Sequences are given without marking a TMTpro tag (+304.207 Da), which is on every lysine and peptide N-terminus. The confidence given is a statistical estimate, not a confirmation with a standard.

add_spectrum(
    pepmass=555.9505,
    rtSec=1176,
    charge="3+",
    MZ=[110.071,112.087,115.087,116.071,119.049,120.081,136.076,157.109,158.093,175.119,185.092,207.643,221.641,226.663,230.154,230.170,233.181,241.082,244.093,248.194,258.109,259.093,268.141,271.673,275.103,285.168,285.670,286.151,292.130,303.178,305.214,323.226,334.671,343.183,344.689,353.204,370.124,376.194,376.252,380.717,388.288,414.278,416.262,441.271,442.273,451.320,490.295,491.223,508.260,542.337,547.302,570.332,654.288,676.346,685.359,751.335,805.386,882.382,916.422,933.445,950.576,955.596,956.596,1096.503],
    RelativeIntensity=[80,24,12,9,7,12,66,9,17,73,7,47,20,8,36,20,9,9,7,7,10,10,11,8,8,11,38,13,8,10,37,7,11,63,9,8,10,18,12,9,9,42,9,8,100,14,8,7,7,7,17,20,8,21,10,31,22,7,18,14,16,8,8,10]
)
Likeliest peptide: HQYQEEMIQR, 99%
Formula: C65[13C]7H113N19[15N]2O22S
Theoretical neutral mass: 1664.8265 Da
Matched intensity: 59%
Protein: OTU domain-containing protein 7B (OTUD7B, Q6GQQ9)
Protein positions: 621-630
Organism: Homo sapiens
Observed mass: 1664.830 Da
Residues whose order the peaks leave open: none
Peak labels:
110.071,imm H
112.087,imm R-NH3
136.076,imm Y
157.109,y1-H2O
158.093,y1-NH3
175.119,y1
221.641,b1^2
241.082,int(EE-H2O)
258.109,int(QE)
259.093,int(EE)
285.168,y2-H2O
285.670,b2^2
286.151,y2-NH3
292.130,int(QY)
303.178,y2
305.214,whole tag
414.278,a1
416.262,y3
442.273,b1
542.337,a2
547.302,y4
570.332,b2
676.346,y5
805.386,y6
916.422,y7-NH3
933.445,y7
1096.503,y8

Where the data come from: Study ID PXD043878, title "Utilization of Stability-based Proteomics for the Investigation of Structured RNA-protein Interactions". Origin (species): Homo sapiens. Protease: trypsin. Mass spectrometer: Orbitrap Exploris 480. Fragmentation method: HCD.